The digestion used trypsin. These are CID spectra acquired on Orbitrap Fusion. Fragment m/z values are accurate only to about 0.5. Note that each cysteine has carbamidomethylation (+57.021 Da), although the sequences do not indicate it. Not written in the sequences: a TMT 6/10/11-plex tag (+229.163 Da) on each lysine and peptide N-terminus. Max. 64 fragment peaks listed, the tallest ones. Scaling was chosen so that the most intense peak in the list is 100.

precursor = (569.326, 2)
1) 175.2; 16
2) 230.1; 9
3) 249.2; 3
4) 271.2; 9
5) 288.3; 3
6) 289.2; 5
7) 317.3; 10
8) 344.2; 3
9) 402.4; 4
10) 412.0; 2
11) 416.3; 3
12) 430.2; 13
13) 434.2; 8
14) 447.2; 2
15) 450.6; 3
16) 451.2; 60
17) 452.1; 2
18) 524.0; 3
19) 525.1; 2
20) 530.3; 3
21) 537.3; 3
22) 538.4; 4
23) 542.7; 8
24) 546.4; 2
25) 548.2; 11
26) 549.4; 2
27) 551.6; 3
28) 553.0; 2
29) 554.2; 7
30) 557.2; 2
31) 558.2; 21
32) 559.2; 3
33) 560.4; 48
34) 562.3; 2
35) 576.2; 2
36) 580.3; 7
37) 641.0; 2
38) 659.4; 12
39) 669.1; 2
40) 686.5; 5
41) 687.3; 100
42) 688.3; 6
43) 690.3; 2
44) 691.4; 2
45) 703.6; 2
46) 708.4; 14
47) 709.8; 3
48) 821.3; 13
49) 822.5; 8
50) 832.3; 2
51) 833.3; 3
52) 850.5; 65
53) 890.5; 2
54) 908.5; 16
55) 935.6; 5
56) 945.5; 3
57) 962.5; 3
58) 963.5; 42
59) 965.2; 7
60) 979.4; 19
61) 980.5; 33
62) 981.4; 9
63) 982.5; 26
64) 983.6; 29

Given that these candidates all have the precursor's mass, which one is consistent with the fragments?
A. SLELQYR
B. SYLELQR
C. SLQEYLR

Best fit: C

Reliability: almost certain, 99%
Ion assignments: 687.3 [b4], 850.5 [b5], 451.2 [y3], 560.4 [p-18^2+], 963.5 [b6], 558.2 [b3], 175.2 [y1], 708.4 [y5], 430.2 [b2], 821.3 [y6], 659.4 [a4], 317.3 [b1], 271.2 [y2-17], 434.2 [y3-17], 580.3 [y4], 688.3 [b4 isotope], 935.6 [a6], 289.2 [a1], 288.3 [y2], 530.3 [a3], 945.5 [b6-18], 833.3 [b5-17], 559.2 [b3 isotope], 562.3 [y4-18], 832.3 [b5-18], 452.1 [y3 isotope], 690.3 [y5-18]